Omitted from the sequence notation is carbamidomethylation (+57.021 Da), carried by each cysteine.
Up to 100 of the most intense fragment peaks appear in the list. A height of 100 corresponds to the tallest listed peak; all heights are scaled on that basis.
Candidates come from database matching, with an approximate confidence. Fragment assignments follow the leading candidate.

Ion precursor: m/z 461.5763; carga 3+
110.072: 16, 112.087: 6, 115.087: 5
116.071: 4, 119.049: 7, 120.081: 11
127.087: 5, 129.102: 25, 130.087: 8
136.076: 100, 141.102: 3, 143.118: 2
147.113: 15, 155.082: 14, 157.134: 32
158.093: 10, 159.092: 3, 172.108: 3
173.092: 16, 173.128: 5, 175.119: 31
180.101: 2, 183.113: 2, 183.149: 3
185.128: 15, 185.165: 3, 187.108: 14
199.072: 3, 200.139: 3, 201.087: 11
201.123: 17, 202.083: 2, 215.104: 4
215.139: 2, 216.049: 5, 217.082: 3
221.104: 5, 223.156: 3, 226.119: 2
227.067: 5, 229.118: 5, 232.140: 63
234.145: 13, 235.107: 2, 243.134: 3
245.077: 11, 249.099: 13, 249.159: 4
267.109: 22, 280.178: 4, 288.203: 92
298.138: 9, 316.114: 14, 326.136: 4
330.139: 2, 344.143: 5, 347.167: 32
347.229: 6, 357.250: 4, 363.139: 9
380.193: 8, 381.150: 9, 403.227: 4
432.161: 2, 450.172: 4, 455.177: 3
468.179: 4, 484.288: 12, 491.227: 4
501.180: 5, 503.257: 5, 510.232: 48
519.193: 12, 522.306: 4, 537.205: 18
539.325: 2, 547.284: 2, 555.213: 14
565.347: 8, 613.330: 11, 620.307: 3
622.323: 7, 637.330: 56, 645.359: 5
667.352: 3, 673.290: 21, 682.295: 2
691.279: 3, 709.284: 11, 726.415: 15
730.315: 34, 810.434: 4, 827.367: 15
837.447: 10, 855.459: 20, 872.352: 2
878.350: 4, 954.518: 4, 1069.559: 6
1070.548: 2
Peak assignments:
* 147.113 = y(1) +K
* 234.145 = y(2) +S
* 347.229 = y(3) +I
* 484.288 = y(4) +H
* 613.330 = y(5) +E
* 726.415 = y(6) +L
* 855.459 = y(7) +E
* 954.518 = y(8) +V
* 1069.559 = y(9) +D
* 185.128 = b(2) +LA
* 129.102 = y(1)-H2O
* 130.087 = y(1)-NH3
* 837.447 = y(7)-H2O
* 157.134 = a(2)
* 110.072 = imm. H
Proposed sequence: LAEDVELEHISK
Probability: 99%
Other possibilities: none
Modified residues: none; Formula: C60H99N15O22; Theoretical neutral mass: 1381.7089 Da; Mass error: -1.3 ppm; Matched intensity: 18%; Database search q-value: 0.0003; Neutral mass: 1381.707 Da; Order not shown by the fragments: L1-A2

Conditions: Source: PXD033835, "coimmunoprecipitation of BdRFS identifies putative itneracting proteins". Material from Brachypodium distachyon was analysed. The sample: material: leaf; health: healthy; extract: co-immunoprecipitation eluate, in-gel trypsin digest. The proteins were cleaved with trypsin. MS/MS acquired on Q Exactive HF. These are deconvoluted peaks, so an ion of higher charge, the precursor included, can appear at its 1+ m/z.